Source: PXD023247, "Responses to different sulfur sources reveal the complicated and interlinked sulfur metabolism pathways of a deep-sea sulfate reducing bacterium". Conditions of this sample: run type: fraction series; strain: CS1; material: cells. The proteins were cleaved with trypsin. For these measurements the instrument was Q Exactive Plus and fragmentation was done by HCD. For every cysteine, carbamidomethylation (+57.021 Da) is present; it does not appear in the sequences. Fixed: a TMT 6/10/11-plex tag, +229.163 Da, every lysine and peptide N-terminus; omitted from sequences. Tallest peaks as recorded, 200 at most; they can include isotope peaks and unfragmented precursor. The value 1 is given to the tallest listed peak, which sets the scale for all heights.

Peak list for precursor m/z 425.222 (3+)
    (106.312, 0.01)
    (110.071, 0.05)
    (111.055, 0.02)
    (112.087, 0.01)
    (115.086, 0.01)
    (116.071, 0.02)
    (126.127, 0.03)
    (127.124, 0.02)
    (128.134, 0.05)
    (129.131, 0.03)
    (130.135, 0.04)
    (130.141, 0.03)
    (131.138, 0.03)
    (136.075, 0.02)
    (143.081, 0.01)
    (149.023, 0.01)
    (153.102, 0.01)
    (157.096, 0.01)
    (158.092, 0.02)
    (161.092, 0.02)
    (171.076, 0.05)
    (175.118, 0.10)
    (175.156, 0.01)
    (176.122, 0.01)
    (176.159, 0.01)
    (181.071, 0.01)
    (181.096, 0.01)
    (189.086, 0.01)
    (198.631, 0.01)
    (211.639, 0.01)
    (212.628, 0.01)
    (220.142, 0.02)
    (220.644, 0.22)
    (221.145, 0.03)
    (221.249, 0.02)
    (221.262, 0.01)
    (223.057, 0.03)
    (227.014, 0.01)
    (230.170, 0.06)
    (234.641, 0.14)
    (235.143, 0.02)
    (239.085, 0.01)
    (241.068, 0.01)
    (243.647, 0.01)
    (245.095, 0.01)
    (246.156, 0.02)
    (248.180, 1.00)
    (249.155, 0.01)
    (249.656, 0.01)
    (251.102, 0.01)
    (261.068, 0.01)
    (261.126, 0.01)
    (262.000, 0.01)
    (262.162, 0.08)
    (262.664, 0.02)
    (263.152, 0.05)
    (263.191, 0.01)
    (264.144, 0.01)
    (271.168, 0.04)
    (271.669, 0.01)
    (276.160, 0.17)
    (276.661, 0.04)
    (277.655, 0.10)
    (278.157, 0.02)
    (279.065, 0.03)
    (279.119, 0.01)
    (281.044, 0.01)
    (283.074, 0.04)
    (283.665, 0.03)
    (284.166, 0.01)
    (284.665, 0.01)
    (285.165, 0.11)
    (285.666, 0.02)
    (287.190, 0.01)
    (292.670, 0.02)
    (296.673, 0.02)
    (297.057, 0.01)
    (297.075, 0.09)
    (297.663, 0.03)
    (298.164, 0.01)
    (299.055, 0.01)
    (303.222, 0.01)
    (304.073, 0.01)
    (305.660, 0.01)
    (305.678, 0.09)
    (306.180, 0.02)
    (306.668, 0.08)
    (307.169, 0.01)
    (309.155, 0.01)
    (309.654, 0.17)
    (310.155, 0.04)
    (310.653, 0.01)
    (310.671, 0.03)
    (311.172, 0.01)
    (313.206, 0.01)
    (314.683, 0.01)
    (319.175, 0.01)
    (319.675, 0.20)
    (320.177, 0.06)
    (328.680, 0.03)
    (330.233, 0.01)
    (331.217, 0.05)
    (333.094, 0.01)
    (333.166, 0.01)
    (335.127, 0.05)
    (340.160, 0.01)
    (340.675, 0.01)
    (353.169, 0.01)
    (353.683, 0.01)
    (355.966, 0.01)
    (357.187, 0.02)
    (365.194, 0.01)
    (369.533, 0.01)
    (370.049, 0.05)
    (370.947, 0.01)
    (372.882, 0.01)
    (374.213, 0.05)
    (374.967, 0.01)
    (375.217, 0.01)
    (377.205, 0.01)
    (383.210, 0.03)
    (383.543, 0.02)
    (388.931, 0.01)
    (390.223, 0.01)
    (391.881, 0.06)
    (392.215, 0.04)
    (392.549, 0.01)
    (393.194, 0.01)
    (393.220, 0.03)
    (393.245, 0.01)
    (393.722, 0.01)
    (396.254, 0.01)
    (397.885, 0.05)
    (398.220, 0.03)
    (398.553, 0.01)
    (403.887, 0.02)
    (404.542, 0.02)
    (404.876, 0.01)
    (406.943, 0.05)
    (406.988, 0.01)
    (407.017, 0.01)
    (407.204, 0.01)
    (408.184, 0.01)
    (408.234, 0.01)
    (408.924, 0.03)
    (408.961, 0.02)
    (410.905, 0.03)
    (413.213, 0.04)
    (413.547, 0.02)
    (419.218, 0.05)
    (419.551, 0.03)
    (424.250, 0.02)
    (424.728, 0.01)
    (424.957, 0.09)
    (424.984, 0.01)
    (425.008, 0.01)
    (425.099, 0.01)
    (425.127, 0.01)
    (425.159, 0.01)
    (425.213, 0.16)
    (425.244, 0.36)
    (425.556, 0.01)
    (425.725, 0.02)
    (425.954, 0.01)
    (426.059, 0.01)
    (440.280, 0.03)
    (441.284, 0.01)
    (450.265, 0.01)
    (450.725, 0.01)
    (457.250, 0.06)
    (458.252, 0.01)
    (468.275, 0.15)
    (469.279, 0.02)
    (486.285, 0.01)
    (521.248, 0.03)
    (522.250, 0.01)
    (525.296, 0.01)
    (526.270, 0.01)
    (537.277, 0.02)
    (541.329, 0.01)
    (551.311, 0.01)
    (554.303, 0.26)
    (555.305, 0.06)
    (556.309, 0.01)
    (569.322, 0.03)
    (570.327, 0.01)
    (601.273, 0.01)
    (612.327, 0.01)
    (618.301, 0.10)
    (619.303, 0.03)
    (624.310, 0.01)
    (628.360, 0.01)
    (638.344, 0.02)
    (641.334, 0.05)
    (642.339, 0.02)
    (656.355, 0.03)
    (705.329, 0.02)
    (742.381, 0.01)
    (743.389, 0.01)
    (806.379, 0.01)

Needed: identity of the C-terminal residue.
Arginine [R].

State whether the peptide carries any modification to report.
Yes, as follows: oxidation on M6.

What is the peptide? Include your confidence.
THTSPM[Oxidation]QAR
Conf.: 0.99

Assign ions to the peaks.
554.30 (y(5)-64), 319.68 (b(4)-18^2), 309.65 (y(5)^2), 276.16 (b(3)-18^2), 468.28 (b(2)), 234.64 (b(2)^2), 285.17 (b(3)^2), 175.12 (y(1)), 618.30 (y(5)), 277.66 (y(5)-64^2), 320.18 (b(4)-18^2 13C), 457.25 (y(4)-64), 555.31 (y(5)-64 13C), 230.17 (cleaved tag), 374.21 (y(3)), 331.22 (b(1)), 641.33 (y(6)-64), 110.07 (H immonium), 128.13 (reporter), 419.22 (p-18^3), 310.16 (y(5)^2 13C), 130.14 (reporter), 276.66 (b(3)-18^2 13C), 131.14 (reporter), 521.25 (y(4)), 440.28 (a(2)), 328.68 (b(4)^2), 130.14 (reporter), 619.30 (y(5) 13C), 129.13 (reporter), 569.32 (b(3)), 126.13 (reporter), 419.55 (p-18^3 13C), 656.36 (b(4)), 469.28 (b(2) 13C), 127.12 (reporter), 278.16 (y(5)-64^2 13C), 705.33 (y(6)), 235.14 (b(2)^2 13C), 638.34 (b(4)-18), 642.34 (y(6)-64 13C), 285.67 (b(3)^2 13C), 158.09 (y(1)-17), 403.89 (p-64^3), 246.16 (y(2)), 357.19 (y(3)-17), 450.27 (b(2)-18), 628.36 (a(4)), 112.09 (R-17 immonium), 303.22 (a(1)), 742.38 (y(7)-64), 458.25 (y(4)-64 13C), 353.17 (y(6)^2), 375.22 (y(3) 13C), 522.25 (y(4) 13C), 806.38 (y(7)), 556.31 (y(5)-64 13C2), 377.21 (b(5)^2), 570.33 (b(3) 13C), 441.28 (a(2) 13C), 450.73 (b(6)^2), 551.31 (b(3)-18), 601.27 (y(5)-17), 261.13 (y(4)^2), 541.33 (a(3)), 176.12 (y(1) 13C), 743.39 (y(7)-64 13C)

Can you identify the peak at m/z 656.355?
That peak, m/z 656.355, is b(4): the first 4 residues (THTS), charge 1+.

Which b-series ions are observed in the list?
b1, b2, b3, b4, b5 and b6.

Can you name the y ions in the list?
y1, y2, y3, y4, y5, y6 and y7.

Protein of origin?
Phenylalanine--tRNA ligase alpha subunit (pheS, A0ABX6NIE3), residues 172 to 180.